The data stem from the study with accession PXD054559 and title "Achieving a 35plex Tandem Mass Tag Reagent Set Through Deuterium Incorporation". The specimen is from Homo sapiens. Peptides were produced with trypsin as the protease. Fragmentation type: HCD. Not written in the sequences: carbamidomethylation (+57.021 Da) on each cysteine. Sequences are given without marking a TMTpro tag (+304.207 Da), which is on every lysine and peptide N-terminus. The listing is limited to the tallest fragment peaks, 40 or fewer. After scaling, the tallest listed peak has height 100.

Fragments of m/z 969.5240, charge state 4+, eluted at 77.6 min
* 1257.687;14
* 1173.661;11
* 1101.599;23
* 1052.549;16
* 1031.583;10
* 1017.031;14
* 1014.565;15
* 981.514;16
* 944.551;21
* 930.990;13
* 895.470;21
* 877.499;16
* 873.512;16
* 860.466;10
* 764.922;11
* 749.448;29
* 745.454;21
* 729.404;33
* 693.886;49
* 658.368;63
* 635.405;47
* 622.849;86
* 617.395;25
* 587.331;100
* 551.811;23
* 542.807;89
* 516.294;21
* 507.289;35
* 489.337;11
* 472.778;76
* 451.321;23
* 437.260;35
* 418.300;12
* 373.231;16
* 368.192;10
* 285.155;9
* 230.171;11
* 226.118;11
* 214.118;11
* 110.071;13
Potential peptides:
- LAQQQASAAAAAAAATAAATAATTTSAGVSHQNPSK (good, 90%)
Mods: only the fixed ones | Chemical formula: C150[13C]14H274N46[15N]4O57 | Calculated monoisotopic mass: 3874.0430 Da | Mass error: +6.2 ppm | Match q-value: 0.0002 | Organism: Homo sapiens | Observed mass: 3874.067 Da | Order not shown by the fragments: A10-A17, A22-A27, G28-V29, P34-S35
Peak annotations:
- 451.32: y1
- 635.41: y3
- 749.45: y4
- 877.50: y5
- 1014.57: y6
- 1101.60: y7
- 1257.69: y9
- 895.47: y15++
- 930.99: y16++
- 981.51: y17++
- 1017.03: y18++
- 1052.55: y19++
- 418.30: b1
- 489.34: b2
- 617.40: b3
- 745.45: b4
- 873.51: b5
- 944.55: b6
- 1031.58: b7
- 1173.66: b9
- 214.12: internal-AAA
- 285.16: internal-AAAA
- 110.07: imm. H